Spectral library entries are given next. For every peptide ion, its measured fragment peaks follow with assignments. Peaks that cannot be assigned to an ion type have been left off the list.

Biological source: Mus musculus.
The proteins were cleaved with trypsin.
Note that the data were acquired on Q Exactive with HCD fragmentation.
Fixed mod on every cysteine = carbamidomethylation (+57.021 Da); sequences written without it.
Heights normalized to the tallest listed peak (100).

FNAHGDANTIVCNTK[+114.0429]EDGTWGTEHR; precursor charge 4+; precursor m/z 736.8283
262.121 6 b2
312.178 29 y2
384.674 13 y6-NH3++
393.187 10 y6++
455.694 27 b9-H2O++
464.697 24 b9++
512.236 11 b10-H2O++
542.267 24 y4
594.255 8 y10++
599.289 100 y5
642.268 10 b6
713.300 14 b7
715.324 15 y11++
765.851 29 y12++
785.366 43 y6
813.867 9 y13-H2O++
822.872 32 y13++
827.344 39 b8
893.875 12 y14-H2O++
894.377 26 y14-NH3++
902.884 79 y14++
910.378 61 b9-H2O
928.389 96 b9
943.432 60 y8
943.911 11 b16++
952.422 86 y15++
1023.455 14 b10-H2O
1040.465 10 y9-H2O
1041.470 38 b10
1058.461 14 y9
1140.537 35 b11
1187.503 26 y10
Conf.: confident, 99%

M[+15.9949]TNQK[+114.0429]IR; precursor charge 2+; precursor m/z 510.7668
74.061 16 immonium T
84.045 22 immonium Q-NH3
86.097 26 immonium L/I
87.056 16 immonium N
101.072 5 immonium Q
112.088 5 immonium R-NH3
175.119 77 y1
185.092 9 b2-CH4SO
221.095 32 a2
249.090 48 b2
288.203 54 y2
428.245 27 y6-H2O++
478.768 17 precursor-CH4SO++
501.756 17 precursor-H2O++
530.342 46 y3
641.369 7 y4-NH3
658.399 52 y4
755.414 23 y5-NH3
772.443 100 y5
873.491 34 y6
Conf.: confident, 99%

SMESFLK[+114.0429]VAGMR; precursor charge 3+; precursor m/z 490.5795
102.055 2 immonium E
104.053 7 immonium M
112.087 2 immonium R-NH3
120.081 100 immonium F
158.092 3 y1-NH3
175.119 28 y1
191.085 46 a2
199.071 3 int. ES-H2O
207.112 3 int. SF-CO
217.081 3 int. ES
219.080 18 b2
233.164 3 int. FL-CO
235.108 4 int. SF
261.157 2 int. FL
306.160 3 y2
348.122 2 b3
363.179 29 y3
388.211 6 y6++
434.218 52 y4
444.756 10 y7++
533.286 47 y5
582.218 3 b5
775.422 17 y6
888.503 7 y7
Conf.: confident, 99%

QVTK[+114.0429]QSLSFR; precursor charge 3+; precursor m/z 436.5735
101.071 26 a1
120.081 41 immonium F
158.092 8 y1-NH3
173.128 8 int. VT-CO
175.119 35 y1
183.113 28 int. VT-H2O
200.139 23 a2
201.123 4 int. VT
210.123 8 b2-H2O
211.107 4 b2-NH3
305.161 4 y2-NH3
311.171 4 b3-H2O
312.154 12 b3-NH3
322.186 18 y2
344.191 4 int. TK[+114.0429]
392.190 4 y3-NH3
409.219 100 y3
458.238 4 int. K[+114.0429]QS
522.303 37 y4
591.324 6 y5-H2O
609.334 67 y5
720.363 11 y6-NH3
737.393 26 y6
Conf.: confident, 99%

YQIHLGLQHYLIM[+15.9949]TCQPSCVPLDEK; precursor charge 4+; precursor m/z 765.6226
231.080 5 int. M[+15.9949]T-H2O
249.090 6 int. M[+15.9949]T
258.144 11 y2-H2O
276.155 16 y2
289.096 11 int. CQ
292.128 19 b2
301.161 11 y5++
326.170 13 int. PLD
327.111 5 int. PSC-H2O
345.124 8 int. PSC
391.181 11 y3
444.189 10 int. PSCV
455.213 9 int. PLDE
522.756 29 y9++
542.270 10 b4
542.953 8 b13+++
545.791 9 b9++
577.779 7 y10-H2O++
583.307 8 y5-H2O
601.319 100 y5
627.325 22 b10++
655.356 11 b5
683.866 38 b11++
684.367 43 b11++ 13C
700.386 14 y6
740.409 45 b12++
740.910 47 b12++ 13C
813.925 37 b13++
814.428 44 b13++ 13C
825.461 7 b7
855.446 18 b14-H2O++
855.945 24 b14-NH3++
860.419 17 y7
864.450 13 b14++
864.948 20 b14++ 13C
947.455 18 y8
1008.491 6 b16++
1008.993 12 b16++ 13C
1026.489 7 y9-H2O
1044.501 95 y9
1155.540 10 y10-NH3
1366.719 6 b11
1367.722 7 b11 13C
1479.809 9 b12
Conf.: confident, 99%